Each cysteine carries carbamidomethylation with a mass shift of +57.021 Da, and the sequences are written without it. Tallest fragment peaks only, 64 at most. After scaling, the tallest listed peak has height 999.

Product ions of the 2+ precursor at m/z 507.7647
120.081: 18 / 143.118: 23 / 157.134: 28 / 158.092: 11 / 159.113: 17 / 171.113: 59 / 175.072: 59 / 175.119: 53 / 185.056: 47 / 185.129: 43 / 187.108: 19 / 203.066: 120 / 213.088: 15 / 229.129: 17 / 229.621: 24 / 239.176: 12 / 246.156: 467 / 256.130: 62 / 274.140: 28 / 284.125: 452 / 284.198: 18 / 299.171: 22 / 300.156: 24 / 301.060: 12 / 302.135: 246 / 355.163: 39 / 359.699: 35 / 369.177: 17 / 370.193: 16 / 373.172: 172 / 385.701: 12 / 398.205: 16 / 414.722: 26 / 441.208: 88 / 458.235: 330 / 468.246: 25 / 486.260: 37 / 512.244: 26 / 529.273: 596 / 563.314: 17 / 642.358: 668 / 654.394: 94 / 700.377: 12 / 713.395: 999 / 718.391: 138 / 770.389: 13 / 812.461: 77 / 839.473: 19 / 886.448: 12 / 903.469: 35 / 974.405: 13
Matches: {"DSVALAPDAR": 0.99}
Mods: none
Formula: C42H71N13O16
Calculated mass: 1013.5142 Da
Mass error: +0.7 ppm
Intensity explained: 88%
Backbone bonds with an ion: 7 of 9
Neutral mass: 1013.515 Da
Peak labels: [(175.12, "y1"), (246.16, "y2"), (458.24, "y4"), (529.27, "y5"), (642.36, "y6"), (713.40, "y7"), (812.46, "y8"), (203.07, "b2"), (302.14, "b3"), (373.17, "b4"), (486.26, "b5"), (158.09, "y1-NH3"), (229.13, "y2-NH3"), (441.21, "y4-NH3"), (512.24, "y5-NH3"), (185.06, "b2-H2O"), (284.13, "b3-H2O"), (355.16, "b4-H2O"), (468.25, "b5-H2O"), (175.07, "a2"), (274.14, "a3"), (143.12, "int VA-CO"), (157.13, "int AL-CO"), (159.11, "int SV-CO"), (171.11, "int VA"), (185.13, "int AL"), (187.11, "int SV"), (213.09, "int PD"), (284.20, "int VAL")]

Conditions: The study's record names Spodoptera frugiperda and Trichoplusia ni. Conditions of this sample: strain: High Five; material: cells; extract: tryptic peptides, high pH reversed-phase prefractionated; method: MaxQuant Andromeda peak list, HCD FTMS. Proteins were proteolysed with trypsin. Multiply charged fragments may be listed at their singly charged m/z, since the data were charge-deconvoluted.